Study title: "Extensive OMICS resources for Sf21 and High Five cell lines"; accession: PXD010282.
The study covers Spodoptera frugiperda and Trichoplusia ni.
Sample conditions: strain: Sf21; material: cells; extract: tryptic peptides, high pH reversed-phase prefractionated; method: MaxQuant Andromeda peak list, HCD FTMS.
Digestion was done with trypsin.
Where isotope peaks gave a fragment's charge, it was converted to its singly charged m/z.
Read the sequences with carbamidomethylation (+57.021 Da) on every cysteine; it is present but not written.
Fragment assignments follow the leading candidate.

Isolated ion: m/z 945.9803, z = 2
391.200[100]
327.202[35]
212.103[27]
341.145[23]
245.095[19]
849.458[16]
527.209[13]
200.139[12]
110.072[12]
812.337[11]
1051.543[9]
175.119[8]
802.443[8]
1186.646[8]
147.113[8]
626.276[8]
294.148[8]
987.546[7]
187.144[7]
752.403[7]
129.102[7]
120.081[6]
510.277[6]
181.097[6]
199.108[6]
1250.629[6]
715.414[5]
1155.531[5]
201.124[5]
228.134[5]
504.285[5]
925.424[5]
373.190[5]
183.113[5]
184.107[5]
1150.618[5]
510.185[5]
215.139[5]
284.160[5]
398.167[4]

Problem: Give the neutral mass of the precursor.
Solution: A neutral mass of 1889.946 Da follows from (m/z − 1.00728) × 2.

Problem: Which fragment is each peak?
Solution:
ion	m/z
y1 +K	147.113
y2 +M(+15.99)	294.148
y3 +P	391.200
y4 +I	504.285
y6 +FT	752.403
y9 +ADI	1051.543
y10 +V	1150.618
b2 +LT	215.139
y1-H2O	129.102
y3-CH4SO	327.202
y3-H2O	373.190
y9-CH4SO	987.546
a2	187.144
internal PNE	341.145
internal PNEG	398.167
internal PNEGE	527.209
internal PNEGEV	626.276
immonium F	120.081

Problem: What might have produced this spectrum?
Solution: LTPNEGEVADIFTIPM(+15.99)K - confident